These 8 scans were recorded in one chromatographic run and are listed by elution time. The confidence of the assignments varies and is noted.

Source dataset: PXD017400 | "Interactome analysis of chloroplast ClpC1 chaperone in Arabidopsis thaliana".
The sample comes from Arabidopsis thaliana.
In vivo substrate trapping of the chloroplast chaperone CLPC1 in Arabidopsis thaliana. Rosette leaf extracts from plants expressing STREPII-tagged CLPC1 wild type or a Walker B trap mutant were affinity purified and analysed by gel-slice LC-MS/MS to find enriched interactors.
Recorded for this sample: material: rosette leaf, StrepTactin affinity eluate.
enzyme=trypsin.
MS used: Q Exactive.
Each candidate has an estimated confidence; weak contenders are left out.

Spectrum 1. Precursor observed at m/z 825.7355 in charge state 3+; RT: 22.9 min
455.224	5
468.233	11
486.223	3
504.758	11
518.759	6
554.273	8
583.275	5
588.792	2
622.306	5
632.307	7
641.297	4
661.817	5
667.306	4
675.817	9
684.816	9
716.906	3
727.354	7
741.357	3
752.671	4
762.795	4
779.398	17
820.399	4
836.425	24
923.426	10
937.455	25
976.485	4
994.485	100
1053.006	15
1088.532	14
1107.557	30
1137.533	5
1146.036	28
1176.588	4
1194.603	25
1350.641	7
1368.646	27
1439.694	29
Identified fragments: 583.275 (y5), 779.398 (y7), 836.425 (y8), 994.485 (y10), 1194.603 (y12), 1439.694 (y14), 1053.006 (y20^2+), 1088.532 (y21^2+), 1146.036 (y22^2+), 486.223 (b5), 937.455 (b9), 518.759 (b10^2+), 1107.557 (b11), 554.273 (b11^2+), 641.297 (b12^2+), 1368.646 (b13), 684.816 (b13^2+), 741.357 (b14^2+), 820.399 (b16^2+), 976.485 (y10-H2O), 1176.588 (y12-H2O), 588.792 (y12-H2O^2+), 1350.641 (y13-H2O), 1137.533 (y22-NH3^2+), 632.307 (b12-H2O^2+), 675.817 (b13-H2O^2+)
Proposed peptide: LADADGKEHVAC(+71.04)SIGTGPVDSAYK, 90%
Precursor mass error: +4.0 ppm
Matched intensity: 86%
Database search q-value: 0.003

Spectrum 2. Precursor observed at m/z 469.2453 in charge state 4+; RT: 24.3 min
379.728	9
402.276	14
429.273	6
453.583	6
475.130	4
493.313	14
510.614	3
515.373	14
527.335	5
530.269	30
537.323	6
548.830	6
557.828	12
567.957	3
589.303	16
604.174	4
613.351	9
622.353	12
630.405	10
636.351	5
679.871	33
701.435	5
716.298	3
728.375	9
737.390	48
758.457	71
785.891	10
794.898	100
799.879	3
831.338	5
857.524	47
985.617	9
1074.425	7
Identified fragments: 402.276 (y3), 515.373 (y4), 630.405 (y5), 701.435 (y6), 758.457 (y7), 379.728 (y7^2+), 857.524 (y8), 985.617 (y9), 493.313 (y9^2+), 557.828 (y10^2+), 622.353 (y11^2+), 679.871 (y12^2+), 453.583 (y12^3+), 737.390 (y13^2+), 794.898 (y14^2+), 530.269 (y14^3+), 567.957 (y15^3+), 548.830 (y10-H2O^2+), 613.351 (y11-H2O^2+), 728.375 (y13-H2O^2+), 785.891 (y14-H2O^2+), 475.130 (int(DN(+0.98)DE))
Proposed peptide: ATLDN(+0.98)DEEKVGADIVKR, 98%
Precursor mass error: +4.9 ppm
Matched intensity: 88%
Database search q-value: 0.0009
Protein match: Chaperonin 60 subunit beta 1, chloroplastic (CPN60B1, P21240)

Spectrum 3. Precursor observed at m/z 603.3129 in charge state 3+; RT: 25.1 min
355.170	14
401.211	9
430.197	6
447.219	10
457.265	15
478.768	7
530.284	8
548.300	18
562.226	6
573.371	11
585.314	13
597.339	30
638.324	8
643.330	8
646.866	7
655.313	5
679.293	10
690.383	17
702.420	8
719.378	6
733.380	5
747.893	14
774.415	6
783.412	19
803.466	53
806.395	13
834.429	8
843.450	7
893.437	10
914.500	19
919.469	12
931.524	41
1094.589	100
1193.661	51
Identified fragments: 573.371 (y4), 702.420 (y5), 803.466 (y6), 931.524 (y7), 1094.589 (y8), 1193.661 (y9), 597.339 (y9^2+), 646.866 (y10^2+), 690.383 (y11^2+), 747.893 (y12^2+), 783.412 (y13^2+), 914.500 (y7-NH3), 457.265 (y7-H2O^2+), 774.415 (y13-H2O^2+)
Proposed peptide: NQADSVVYQTEK(+57.02)QLK, 65%; NQADSVVYQTEKQLK(+57.02), 5%

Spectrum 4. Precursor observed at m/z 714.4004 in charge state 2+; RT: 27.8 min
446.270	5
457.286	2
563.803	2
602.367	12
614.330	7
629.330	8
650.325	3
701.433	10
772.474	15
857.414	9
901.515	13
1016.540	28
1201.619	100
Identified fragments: 446.270 (y4), 602.367 (y5), 701.433 (y6), 772.474 (y7), 901.515 (y8), 1016.540 (y9), 1201.619 (y11), 563.803 (y10-H2O^2+)
Proposed peptide: IIGQDEAVK(+27.99)AISR, 75%; IIGQDEAVKAIS(+27.99)R, 10%
Protein match: Chaperone protein ClpC1, chloroplastic (CLPC1, Q9FI56)

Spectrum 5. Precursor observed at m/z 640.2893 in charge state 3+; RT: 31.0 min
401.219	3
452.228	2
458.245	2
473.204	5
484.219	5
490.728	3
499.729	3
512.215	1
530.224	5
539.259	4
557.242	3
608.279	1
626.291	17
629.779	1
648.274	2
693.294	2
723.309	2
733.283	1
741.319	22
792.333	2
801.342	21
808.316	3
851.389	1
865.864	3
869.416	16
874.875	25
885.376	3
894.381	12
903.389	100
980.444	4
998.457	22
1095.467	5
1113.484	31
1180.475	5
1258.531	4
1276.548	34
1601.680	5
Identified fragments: 452.228 (y3), 539.259 (y4), 626.291 (y5), 741.319 (y6), 869.416 (y7), 998.457 (y8), 499.729 (y8^2+), 1113.484 (y9), 557.242 (y9^2+), 1276.548 (y10), 1601.680 (y13), 801.342 (y13^2+), 874.875 (y14^2+), 903.389 (y15^2+), 608.279 (y5-H2O), 723.309 (y6-H2O), 980.444 (y8-H2O), 490.728 (y8-H2O^2+), 1095.467 (y9-H2O), 1258.531 (y10-H2O), 792.333 (y13-H2O^2+), 865.864 (y14-H2O^2+), 894.381 (y15-H2O^2+), 473.204 (int(FD(-18.01)LD))
Proposed peptide: IGFD(-18.01)LDYDEKDSSYNR, 35%; IGFDLD(-18.01)YDEKDSSYNR, 35%; IGFDLDYD(-18.01)EKDSSYNR, 10%

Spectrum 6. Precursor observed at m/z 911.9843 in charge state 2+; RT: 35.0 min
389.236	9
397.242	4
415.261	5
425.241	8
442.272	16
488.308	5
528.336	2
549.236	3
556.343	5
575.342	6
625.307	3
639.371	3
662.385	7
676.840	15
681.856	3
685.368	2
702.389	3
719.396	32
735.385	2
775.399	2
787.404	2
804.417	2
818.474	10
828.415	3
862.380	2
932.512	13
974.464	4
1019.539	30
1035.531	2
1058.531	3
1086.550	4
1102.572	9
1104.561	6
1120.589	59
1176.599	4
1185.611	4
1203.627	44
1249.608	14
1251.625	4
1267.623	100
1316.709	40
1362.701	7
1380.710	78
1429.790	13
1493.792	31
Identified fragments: 389.236 (y3), 488.308 (y4), 575.342 (y5), 662.385 (y6), 719.396 (y7), 818.474 (y8), 932.512 (y9), 1019.539 (y10), 1120.589 (y11), 1267.623 (y12), 1380.710 (y13), 1493.792 (y14), 556.343 (b5), 804.417 (b7), 1104.561 (b10), 1102.572 (y11-H2O), 1203.627 (y12-CH4SO), 1249.608 (y12-H2O), 625.307 (y12-H2O^2+), 1316.709 (y13-CH4SO), 1362.701 (y13-H2O), 681.856 (y13-H2O^2+), 1429.790 (y14-CH4SO), 425.241 (b4-H2O), 639.371 (b6-CH4SO), 685.368 (b6-H2O), 787.404 (b7-NH3), 1086.550 (b10-H2O)
Proposed peptide: N(+0.98)TLLIM(+15.99)TSNVGSSVIEK, 75%; NTLLIM(+15.99)TSNVGSSVIEK with an M+1 precursor, 20%

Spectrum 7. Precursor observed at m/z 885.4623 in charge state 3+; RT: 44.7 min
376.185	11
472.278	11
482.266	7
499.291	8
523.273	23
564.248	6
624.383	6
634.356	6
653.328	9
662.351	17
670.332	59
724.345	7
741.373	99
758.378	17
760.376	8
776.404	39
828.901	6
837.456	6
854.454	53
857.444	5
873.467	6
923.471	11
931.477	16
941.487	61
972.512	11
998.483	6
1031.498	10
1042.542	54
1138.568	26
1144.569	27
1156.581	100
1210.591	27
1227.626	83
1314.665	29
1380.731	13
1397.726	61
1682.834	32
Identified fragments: 523.273 (y4), 670.332 (y5), 741.373 (y6), 854.454 (y7), 941.487 (y8), 1042.542 (y9), 1156.581 (y10), 1227.626 (y11), 1397.726 (y13), 1682.834 (y16), 499.291 (b5), 662.351 (b6), 776.404 (b7), 873.467 (b8), 972.512 (b9), 1144.569 (b11), 1314.665 (b13), 724.345 (y6-NH3), 923.471 (y8-H2O), 1138.568 (y10-H2O), 1210.591 (y11-NH3), 931.477 (y18-NH3^2+), 482.266 (b5-NH3), 758.378 (b7-H2O), 634.356 (a6)
Proposed peptide: VLTGQYNPVN(+0.98)GIGLANTSLAFFSNR, 95%
Precursor mass error: +5.7 ppm
Matched intensity: 90%
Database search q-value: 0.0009

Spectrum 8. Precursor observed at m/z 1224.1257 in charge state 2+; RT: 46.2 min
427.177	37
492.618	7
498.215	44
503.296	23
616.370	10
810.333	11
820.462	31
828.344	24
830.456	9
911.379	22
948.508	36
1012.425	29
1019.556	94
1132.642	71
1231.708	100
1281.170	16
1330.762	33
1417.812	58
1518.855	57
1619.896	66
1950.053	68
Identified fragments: 616.370 (y6), 820.462 (y8), 948.508 (y9), 1019.556 (y10), 1132.642 (y11), 1231.708 (y12), 1330.762 (y13), 1417.812 (y14), 1518.855 (y15), 1619.896 (y16), 1950.053 (y20), 427.177 (b4), 498.215 (b5), 828.344 (b9), 810.333 (b9-H2O), 911.379 (b10-H2O), 1012.425 (b11-H2O)
Proposed peptide: TN(-17.03)DLAGDGTTTSVVLAQGFIAEGVK, 70%